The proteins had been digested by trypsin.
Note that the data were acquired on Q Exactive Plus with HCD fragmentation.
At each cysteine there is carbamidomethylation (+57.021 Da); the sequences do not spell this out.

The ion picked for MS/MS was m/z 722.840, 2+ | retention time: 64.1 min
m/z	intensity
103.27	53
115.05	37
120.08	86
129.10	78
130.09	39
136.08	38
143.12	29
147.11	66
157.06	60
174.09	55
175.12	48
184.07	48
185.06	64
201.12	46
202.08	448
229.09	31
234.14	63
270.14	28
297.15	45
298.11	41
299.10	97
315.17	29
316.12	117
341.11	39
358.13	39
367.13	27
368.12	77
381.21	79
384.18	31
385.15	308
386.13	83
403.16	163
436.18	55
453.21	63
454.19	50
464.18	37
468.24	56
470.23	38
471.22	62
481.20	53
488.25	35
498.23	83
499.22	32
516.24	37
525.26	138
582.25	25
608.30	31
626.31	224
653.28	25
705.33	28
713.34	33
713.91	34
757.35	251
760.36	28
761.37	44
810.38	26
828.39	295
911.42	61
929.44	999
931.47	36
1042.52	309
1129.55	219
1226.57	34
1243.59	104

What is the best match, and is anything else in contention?
1. SNNSITAMTGSFSK [very strong]

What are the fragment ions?
y9: 929.44
b2: 202.08
y10: 1042.52
b4-H2O: 385.15
y8: 828.39
y7: 757.35
y6: 626.31
y11: 1129.55
b4: 403.16
y5: 525.26
b3: 316.12
y12: 1243.59
b3-NH3: 299.10
imm(F): 120.08
b5-H2O: 498.23
b4-NH3: 386.13
y3: 381.21
y1-H2O: 129.10
y1: 147.11
b2-NH3: 185.06
y2: 234.14
y9-H2O: 911.42
y4: 468.24
a2: 174.09
b2-H2O: 184.07
int. SI: 201.12
int. NSI-H2O: 297.15
b3-H2O: 298.11
y1-NH3: 130.09
b5: 516.24
a5: 488.25
y12-NH3: 1226.57
b5-NH3: 499.22
int. NN: 229.09
y6-H2O: 608.30
int. NSI: 315.17
y8-H2O: 810.38

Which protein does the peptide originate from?
Lipoyl-binding domain-containing protein (AXG93_2210s1080, A0A176VWN7), residues 169 to 182.

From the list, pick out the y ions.
y1, y2, y3, y4, y5, y6, y7, y8, y9, y10, y11 and y12.